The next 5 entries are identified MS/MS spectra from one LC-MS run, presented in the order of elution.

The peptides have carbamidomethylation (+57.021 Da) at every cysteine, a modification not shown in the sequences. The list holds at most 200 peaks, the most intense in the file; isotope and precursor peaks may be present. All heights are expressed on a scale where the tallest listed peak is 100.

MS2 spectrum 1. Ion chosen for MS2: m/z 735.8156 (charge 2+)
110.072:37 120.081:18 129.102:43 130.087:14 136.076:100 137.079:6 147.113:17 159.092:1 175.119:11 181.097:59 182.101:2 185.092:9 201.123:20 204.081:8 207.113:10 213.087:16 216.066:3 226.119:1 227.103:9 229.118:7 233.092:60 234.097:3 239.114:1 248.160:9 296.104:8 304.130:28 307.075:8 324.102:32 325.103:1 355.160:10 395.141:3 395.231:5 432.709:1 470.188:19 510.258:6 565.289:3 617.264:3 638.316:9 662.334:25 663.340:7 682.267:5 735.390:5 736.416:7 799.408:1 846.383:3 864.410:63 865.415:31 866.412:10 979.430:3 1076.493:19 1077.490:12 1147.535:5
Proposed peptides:
1. YCAPDPEQDFTK (confidence 0.99)
Peak annotations: 120.081 imm F, 129.102 y(1)-18, 130.087 y(1)-17, 136.076 imm Y, 137.079 imm Y M+1, 147.113 y(1), 185.092 internal-PD-28, 213.087 internal-PD, 227.103 internal-PE, 248.160 y(2), 296.104 a(2), 324.102 b(2), 325.103 b(2) M+1, 355.160 internal-PEQ, 395.141 b(3), 395.231 y(3), 432.709 y(7)^2+, 470.188 internal-DPEQ, 510.258 y(4), 638.316 y(5), 682.267 internal-PDPEQD, 864.410 y(7), 865.415 y(7) M+1, 866.412 y(7) M+2, 979.430 y(8), 1076.493 y(9), 1077.490 y(9) M+1, 1147.535 y(10)

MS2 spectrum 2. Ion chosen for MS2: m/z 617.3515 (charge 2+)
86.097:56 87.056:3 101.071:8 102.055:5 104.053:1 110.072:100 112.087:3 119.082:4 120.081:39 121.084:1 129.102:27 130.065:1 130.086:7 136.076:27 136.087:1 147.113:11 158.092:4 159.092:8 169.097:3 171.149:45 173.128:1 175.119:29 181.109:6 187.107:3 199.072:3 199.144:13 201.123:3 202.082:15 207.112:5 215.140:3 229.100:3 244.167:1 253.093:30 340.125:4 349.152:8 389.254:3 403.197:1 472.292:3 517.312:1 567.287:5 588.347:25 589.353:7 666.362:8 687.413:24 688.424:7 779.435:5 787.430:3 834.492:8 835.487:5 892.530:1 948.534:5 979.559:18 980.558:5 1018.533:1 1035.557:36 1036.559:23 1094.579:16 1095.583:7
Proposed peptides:
1. VVSNFVAQTIR (confidence 0.99)
Peak annotations: 86.097 imm L/I, 87.056 imm N, 101.071 imm Q, 112.087 imm R-17, 120.081 imm F, 121.084 imm F M+1, 158.092 y(1)-17, 169.097 internal-VS-18, 171.149 a(2), 175.119 y(1), 187.107 internal-VS, 199.144 b(2), 202.082 internal-SN, 215.140 internal-TI, 349.152 internal-SNF, 389.254 y(3), 517.312 y(4), 588.347 y(5), 589.353 y(5) M+1, 687.413 y(6), 834.492 y(7), 948.534 y(8), 1018.533 y(9)-17, 1035.557 y(9), 1036.559 y(9) M+1

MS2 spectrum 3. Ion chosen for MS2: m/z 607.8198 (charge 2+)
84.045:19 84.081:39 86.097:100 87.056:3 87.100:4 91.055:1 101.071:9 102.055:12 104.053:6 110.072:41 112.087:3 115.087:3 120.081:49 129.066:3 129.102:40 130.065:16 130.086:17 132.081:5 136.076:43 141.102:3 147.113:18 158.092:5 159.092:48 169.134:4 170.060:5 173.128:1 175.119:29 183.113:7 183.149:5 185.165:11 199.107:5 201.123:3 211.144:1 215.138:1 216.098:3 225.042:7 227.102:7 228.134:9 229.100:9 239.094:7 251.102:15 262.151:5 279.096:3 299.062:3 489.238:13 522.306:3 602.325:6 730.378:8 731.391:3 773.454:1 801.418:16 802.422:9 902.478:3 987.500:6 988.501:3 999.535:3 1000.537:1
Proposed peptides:
1. LNWAQLGAGER (confidence 0.99)
Peak annotations: 84.045 imm E-18, 86.097 imm L/I, 87.056 imm N, 87.100 imm L/I M+1, 101.071 imm Q, 102.055 imm E, 112.087 imm R-17, 158.092 y(1)-17, 159.092 imm W, 175.119 y(1), 228.134 b(2), 489.238 y(5), 602.325 y(6), 730.378 y(7), 801.418 y(8), 802.422 y(8) M+1, 987.500 y(9), 988.501 y(9) M+1

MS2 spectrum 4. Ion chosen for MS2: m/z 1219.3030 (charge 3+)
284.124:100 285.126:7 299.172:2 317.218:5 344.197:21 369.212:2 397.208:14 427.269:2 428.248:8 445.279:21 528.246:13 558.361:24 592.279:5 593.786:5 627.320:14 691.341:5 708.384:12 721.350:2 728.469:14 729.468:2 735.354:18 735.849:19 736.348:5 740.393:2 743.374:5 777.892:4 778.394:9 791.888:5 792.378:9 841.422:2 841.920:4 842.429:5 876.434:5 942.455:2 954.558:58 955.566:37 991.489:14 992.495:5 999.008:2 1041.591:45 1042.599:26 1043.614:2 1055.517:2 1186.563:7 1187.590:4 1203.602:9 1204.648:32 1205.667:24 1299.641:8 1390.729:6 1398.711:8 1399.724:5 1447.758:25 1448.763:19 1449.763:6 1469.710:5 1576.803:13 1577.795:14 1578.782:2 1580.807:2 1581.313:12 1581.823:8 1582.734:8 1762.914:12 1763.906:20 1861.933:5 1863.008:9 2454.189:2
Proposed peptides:
1. VLPADPFVINHPDEHLVSVEGWYSPEGIIQGIK (confidence 0.99)
Peak annotations: 284.124 internal-PAD, 285.126 internal-PAD M+1, 299.172 internal-IQG, 317.218 y(3), 344.197 internal-PFV, 397.208 internal-LPAD, 427.269 y(4)-18, 428.248 y(4)-17, 445.279 y(4), 528.246 internal-PADPF, 558.361 y(5), 691.341 internal-PDEHLV, 708.384 b(13)^2+, 728.469 y(7), 729.468 y(7) M+1, 740.393 b(7), 841.422 b(15)^2+, 841.920 b(15)^2+ M+1, 842.429 b(15)^2+ M+2, 954.558 y(9), 955.566 y(9) M+1, 1041.591 y(10), 1042.599 y(10) M+1, 1204.648 y(11), 1299.641 b(23)-17^2+, 1390.729 y(12), 1398.711 b(13)-17, 1399.724 b(13)-17 M+1, 1447.758 y(13), 1448.763 y(13) M+1, 1449.763 y(13) M+2, 1576.803 y(14), 1577.795 y(14) M+1, 1580.807 y(28)^2+, 1762.914 y(16), 1763.906 y(16) M+1, 1861.933 y(17)

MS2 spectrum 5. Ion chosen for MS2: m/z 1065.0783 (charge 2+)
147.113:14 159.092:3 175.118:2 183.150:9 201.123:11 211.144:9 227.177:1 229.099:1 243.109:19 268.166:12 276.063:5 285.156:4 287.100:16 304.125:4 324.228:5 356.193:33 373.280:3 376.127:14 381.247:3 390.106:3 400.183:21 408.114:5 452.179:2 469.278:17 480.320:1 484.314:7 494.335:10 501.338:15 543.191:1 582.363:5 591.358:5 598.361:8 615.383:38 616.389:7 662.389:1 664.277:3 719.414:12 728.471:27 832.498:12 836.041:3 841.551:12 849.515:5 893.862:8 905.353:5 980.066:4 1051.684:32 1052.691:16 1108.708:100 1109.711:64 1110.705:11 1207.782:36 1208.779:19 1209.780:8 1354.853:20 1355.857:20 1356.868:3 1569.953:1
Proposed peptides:
1. IGNDCSQFVGPLLLNQLLK (confidence 0.99)
Peak annotations: 147.113 y(1), 183.150 internal-PL-28, 211.144 internal-PL, 227.177 internal-LL, 243.109 internal-NQ, 268.166 internal-GPL, 276.063 internal-DC, 285.156 b(3), 287.100 internal-GND, 324.228 internal-PLL, 356.193 internal-LNQ, 373.280 y(3), 376.127 internal-CSQ, 390.106 internal-NDC, 400.183 b(4), 469.278 internal-LLNQ, 484.314 y(4)-17, 501.338 y(4), 543.191 b(5)-17, 598.361 y(5)-17, 615.383 y(5), 616.389 y(5) M+1, 728.471 y(6), 841.551 y(7), 905.353 b(8)-17, 1051.684 y(9), 1052.691 y(9) M+1, 1108.708 y(10), 1109.711 y(10) M+1, 1110.705 y(10) M+2, 1207.782 y(11), 1208.779 y(11) M+1, 1209.780 y(11) M+2, 1354.853 y(12), 1355.857 y(12) M+1, 1356.868 y(12) M+2, 1569.953 y(14)

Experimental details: The sample was prepared from Arabidopsis thaliana. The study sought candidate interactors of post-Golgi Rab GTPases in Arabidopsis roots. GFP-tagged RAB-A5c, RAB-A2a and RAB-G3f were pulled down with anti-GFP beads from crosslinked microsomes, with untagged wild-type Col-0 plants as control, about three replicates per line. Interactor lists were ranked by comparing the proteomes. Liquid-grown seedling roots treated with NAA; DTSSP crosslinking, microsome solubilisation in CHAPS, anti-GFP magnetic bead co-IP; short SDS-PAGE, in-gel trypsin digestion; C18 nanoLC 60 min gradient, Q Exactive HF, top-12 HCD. Sample details: strain: Col-0; material: roots; treatment: naphthyl acetic acid; dose: 5 µM; time: 3 days after treatment (17 days growth); medium: 0.3x Murashige and Skoog, 1% sucrose, liquid; extract: anti-GFP co-immunoprecipitation of crosslinked microsomes. The protease here was trypsin.